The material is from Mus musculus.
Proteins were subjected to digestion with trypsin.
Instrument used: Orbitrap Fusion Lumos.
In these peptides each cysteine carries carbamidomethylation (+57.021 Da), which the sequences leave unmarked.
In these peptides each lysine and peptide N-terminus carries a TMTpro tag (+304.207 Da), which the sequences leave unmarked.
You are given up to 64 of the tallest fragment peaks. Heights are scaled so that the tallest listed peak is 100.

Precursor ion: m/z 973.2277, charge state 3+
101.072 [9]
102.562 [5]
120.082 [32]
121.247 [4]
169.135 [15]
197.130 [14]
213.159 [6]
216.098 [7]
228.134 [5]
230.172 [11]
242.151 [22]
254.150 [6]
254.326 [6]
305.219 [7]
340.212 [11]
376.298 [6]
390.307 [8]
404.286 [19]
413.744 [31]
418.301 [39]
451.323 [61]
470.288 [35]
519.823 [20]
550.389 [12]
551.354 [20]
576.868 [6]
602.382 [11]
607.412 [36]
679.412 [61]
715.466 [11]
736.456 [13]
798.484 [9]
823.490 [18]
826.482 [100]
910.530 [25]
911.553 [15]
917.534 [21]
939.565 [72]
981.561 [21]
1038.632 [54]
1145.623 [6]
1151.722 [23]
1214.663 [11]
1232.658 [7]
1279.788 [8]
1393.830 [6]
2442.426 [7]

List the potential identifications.
VFQFLVLQLNTTDLASSEGVK
Confidence: high, 99%

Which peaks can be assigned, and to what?
101.072 -> imm Q, 120.082 -> imm F, 213.159 -> internal LV, 216.098 -> internal NT, 228.134 -> internal LN, 242.151 -> internal LQ, 305.219 -> tag ion, 404.286 -> b1, 451.323 -> y1, 550.389 -> y2, 551.354 -> b2, 607.412 -> y3, 679.412 -> b3, 736.456 -> y4, 798.484 -> a4, 823.490 -> y5, 826.482 -> b4, 910.530 -> y6, 939.565 -> b5, 981.561 -> y7, 1038.632 -> b6, 1151.722 -> b7, 1279.788 -> b8

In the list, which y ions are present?
y1, y2, y3, y4, y5, y6 and y7.

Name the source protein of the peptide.
Large ribosomal subunit protein mL37 (Mrpl37, Q921S7), residues 351 to 371.

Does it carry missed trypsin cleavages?
Missed sites: 0.

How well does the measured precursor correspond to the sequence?
The deviation from the calculated m/z of 973.2225 is +5.3 ppm.